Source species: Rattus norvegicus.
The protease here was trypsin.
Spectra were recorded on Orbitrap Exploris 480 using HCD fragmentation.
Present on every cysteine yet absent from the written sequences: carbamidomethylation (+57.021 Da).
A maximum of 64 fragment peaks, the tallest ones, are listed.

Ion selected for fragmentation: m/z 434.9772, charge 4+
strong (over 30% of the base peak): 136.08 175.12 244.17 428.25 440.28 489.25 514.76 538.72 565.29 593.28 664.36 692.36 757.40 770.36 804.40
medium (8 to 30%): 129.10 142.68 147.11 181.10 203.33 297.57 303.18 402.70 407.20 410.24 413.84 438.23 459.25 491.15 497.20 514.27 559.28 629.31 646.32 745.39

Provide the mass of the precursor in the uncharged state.
A neutral mass of 1735.880 Da follows from (m/z − 1.00728) × 4.

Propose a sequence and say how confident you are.
- RYSWVQLAGHTGSFK (99%)

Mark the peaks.
593.28: b4
804.40: y8
565.29: a4
664.36: a5
136.08: Y immonium
692.36: b5
514.76: y10-NH3++
407.20: b3
129.10: y1-H2O
147.11: y1
459.25: y9++
438.23: y4
514.27: y10-H2O++
402.70: y8++

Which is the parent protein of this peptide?
Inositol-trisphosphate 3-kinase A (Itpka, P17105), residues 183 to 197.

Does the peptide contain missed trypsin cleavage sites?
1 missed: after R1.

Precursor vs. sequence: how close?
theoretical_mz=434.9771; error=+0.1 ppm.

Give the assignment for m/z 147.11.
The annotation at m/z 147.11 is y1, which stands for the last residue (K), charge 1+.